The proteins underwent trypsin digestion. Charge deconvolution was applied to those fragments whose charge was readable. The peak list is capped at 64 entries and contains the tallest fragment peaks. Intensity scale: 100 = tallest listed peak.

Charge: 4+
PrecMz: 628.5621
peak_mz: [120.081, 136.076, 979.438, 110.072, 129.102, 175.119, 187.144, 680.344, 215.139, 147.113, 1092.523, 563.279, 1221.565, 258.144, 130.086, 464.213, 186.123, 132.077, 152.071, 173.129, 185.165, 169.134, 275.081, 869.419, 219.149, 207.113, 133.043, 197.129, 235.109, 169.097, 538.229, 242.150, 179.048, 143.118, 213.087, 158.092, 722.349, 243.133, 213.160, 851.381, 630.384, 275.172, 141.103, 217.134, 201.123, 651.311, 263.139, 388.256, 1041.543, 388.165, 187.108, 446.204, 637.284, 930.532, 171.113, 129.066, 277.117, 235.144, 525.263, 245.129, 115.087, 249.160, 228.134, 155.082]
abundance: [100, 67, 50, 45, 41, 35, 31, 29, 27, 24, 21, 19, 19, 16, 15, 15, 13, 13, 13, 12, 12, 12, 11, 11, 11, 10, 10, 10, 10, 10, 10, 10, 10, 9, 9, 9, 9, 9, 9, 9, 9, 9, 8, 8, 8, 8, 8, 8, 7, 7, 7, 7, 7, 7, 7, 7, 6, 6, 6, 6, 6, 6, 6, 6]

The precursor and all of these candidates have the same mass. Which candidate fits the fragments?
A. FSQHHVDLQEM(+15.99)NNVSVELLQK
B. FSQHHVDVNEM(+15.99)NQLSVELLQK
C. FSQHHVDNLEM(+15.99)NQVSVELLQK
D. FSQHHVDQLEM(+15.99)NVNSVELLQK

FSQHHVDQLEM(+15.99)NVNSVELLQK, listed as D.

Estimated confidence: 0.99
Fragment assignments:
- 110.072: imm(H)
- 120.081: imm(F)
- 129.102: y(1)-18
- 130.086: y(1)-17
- 147.113: y(1)
- 207.113: a(2)
- 235.109: b(2)
- 258.144: y(2)-17
- 275.172: y(2)
- 388.256: y(3)
- 630.384: y(5)
- 637.284: b(5)
- 851.381: b(7)
- 930.532: y(8)
- 979.438: b(8)
- 1092.523: b(9)
- 1221.565: b(10)